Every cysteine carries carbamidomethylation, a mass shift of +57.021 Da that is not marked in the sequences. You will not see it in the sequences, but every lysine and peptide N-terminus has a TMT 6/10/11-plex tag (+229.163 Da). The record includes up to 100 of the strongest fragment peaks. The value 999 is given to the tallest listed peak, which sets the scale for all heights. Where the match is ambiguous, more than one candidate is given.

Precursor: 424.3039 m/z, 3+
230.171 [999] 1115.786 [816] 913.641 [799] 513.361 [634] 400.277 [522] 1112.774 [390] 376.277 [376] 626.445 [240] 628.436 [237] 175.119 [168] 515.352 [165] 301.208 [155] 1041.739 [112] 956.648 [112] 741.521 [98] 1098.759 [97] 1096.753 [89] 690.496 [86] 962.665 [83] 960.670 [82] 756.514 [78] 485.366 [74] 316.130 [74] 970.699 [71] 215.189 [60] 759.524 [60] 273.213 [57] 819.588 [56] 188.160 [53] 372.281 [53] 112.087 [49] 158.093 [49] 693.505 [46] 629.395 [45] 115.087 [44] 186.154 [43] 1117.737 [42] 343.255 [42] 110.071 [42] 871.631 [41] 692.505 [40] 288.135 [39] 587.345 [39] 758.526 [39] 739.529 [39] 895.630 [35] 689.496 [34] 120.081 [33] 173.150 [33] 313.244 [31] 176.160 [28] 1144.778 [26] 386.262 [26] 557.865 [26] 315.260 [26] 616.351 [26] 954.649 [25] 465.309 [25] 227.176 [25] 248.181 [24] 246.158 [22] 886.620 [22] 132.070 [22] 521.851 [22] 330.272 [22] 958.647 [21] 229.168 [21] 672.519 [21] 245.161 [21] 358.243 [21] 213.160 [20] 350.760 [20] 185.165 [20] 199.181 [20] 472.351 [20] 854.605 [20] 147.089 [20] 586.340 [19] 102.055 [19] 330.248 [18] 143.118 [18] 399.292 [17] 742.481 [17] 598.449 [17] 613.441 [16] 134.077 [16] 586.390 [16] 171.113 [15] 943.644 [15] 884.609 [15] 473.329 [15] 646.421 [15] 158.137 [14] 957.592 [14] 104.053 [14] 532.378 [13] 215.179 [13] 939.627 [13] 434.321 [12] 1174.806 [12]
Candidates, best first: {"AVILLRK": "more likely than not, 75%", "AVIILRK": "less likely, 25%"}
The sequence fits with Ile and with Leu.
Neutral mass: 1269.890 Da
What each peak is, assuming the first: imm R-NH3 (112.087), tag ion (230.171), a1+ (273.213), b1+ (301.208), a2+ (372.281), y1+ (376.277), b2+ (400.277), a3+ (485.366), b3+ (513.361), y2-NH3+ (515.352), y2+ (532.378), a4+ (598.449), b4+ (626.445), y3-NH3+ (628.436), b5+ (739.529), y4-NH3+ (741.521), y5-NH3+ (854.605), y5+ (871.631), b6+ (895.630), y6+ (970.699)

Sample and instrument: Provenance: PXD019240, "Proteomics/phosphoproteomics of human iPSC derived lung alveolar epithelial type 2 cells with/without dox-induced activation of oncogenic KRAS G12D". Sample from Homo sapiens. enzyme=trypsin. Tandem mass spectra were obtained on Q Exactive HF-X. These are deconvoluted peaks, so an ion of higher charge, the precursor included, can appear at its 1+ m/z.